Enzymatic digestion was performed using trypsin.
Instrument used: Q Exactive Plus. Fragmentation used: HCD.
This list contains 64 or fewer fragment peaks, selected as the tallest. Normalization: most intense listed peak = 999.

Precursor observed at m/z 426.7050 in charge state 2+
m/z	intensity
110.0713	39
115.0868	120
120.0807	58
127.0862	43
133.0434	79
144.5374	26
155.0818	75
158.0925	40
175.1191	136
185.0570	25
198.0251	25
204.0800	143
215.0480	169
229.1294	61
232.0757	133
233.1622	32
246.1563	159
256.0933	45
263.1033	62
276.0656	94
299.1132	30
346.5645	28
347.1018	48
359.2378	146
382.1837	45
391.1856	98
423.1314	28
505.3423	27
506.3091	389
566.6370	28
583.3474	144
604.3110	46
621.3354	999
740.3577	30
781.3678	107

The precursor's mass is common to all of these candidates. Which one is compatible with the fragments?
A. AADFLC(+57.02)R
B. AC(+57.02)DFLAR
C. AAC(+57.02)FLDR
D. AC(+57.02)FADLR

B (AC(+57.02)DFLAR). In terms of matched b and y ions, the counts are 3 for A, 9 for B, 3 for C and 5 for D.

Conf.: 0.99
Assignments: {"immonium F": 120.0807, "immonium C(cam)": 133.0434, "y1-NH3": 158.0925, "y1": 175.1191, "a2": 204.0800, "y2-NH3": 229.1294, "b2": 232.0757, "y2": 246.1563, "int. DF": 263.1033, "int. C(+57.02)D": 276.0656, "b3": 347.1018, "y3": 359.2378, "y6-H2O++": 382.1837, "y6++": 391.1856, "int. C(+57.02)DF": 423.1314, "y4": 506.3091, "y5-NH3": 604.3110, "y5": 621.3354, "y6": 781.3678}